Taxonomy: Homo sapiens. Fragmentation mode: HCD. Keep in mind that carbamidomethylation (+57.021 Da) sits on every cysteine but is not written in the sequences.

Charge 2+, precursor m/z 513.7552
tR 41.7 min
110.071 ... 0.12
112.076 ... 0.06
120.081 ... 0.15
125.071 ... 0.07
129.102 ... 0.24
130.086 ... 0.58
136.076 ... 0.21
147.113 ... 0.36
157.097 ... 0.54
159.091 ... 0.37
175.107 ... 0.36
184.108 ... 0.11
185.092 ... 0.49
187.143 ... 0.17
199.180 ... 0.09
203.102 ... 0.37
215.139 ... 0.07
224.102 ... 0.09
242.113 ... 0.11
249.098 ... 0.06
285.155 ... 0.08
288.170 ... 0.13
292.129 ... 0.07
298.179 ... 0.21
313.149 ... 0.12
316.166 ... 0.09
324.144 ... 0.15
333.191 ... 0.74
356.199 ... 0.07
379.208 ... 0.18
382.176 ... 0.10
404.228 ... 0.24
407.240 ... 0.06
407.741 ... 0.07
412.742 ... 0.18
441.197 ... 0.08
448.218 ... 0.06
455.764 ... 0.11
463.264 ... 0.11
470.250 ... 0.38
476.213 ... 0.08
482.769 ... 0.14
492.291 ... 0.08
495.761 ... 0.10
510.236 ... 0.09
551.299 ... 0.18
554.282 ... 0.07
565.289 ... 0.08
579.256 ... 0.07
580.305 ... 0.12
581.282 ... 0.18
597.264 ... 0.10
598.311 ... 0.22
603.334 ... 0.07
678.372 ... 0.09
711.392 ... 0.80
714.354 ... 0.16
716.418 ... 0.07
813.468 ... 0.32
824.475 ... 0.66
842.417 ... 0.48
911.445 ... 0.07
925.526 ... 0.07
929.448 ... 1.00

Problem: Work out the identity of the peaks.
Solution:
147.113 → y1
333.191 → y2
404.228 → y3
551.299 → y4
714.354 → y5
842.417 → y7
929.448 → y8
185.092 → b2
242.113 → b3
313.149 → b4
476.213 → b5
129.102 → y1-H2O
130.086 → y1-NH3
316.166 → y2-NH3
911.445 → y8-H2O
224.102 → b3-H2O
157.097 → a2
285.155 → a4
448.218 → a5
292.129 → int(GAY)
382.176 → int(AYF)
120.081 → imm. F
136.076 → imm. Y
159.091 → imm. W

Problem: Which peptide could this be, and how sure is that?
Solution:
1. PSGAYFAWK (firm, 99%)

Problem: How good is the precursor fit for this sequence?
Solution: The error is -1.2 ppm, given a calculated m/z of 513.7558.

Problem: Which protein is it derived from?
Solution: Proteasome subunit alpha type-2 (PSMA2, P25787), residues 151 to 159.

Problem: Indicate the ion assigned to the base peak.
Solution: The annotation at m/z 929.448 is y8, which stands for the last 8 residues (SGAYFAWK), charge 1+.